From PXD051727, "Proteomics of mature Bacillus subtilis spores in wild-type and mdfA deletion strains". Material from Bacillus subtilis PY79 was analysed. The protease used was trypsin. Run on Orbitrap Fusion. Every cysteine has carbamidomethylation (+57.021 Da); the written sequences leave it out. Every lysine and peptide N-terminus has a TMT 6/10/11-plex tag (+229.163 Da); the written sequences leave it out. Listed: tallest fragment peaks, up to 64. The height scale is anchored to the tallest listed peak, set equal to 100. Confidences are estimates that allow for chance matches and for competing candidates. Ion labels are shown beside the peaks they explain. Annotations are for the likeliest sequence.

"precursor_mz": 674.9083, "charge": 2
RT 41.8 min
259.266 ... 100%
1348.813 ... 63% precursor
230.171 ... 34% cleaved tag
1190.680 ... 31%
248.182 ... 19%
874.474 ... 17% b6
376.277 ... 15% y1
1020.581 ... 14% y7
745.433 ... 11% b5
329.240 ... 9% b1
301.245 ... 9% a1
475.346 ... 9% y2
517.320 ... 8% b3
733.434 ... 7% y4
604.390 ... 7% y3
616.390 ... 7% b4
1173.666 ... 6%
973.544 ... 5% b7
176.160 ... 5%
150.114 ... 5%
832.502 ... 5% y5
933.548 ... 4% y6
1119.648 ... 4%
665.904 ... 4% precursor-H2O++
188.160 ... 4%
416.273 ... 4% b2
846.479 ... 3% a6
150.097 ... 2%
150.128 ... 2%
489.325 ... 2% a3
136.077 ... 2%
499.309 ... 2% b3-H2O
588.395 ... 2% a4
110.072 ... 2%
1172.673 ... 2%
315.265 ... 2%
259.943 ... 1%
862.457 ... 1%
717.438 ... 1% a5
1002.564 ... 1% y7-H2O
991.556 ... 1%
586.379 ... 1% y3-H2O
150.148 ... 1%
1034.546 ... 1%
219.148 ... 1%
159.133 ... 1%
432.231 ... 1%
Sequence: VSTVEEVK, high
Modifications: only the fixed ones | Monoisotopic mass: 1347.8015 Da | Precursor error: +0.4 ppm | Bonds covered: 7 of 7 | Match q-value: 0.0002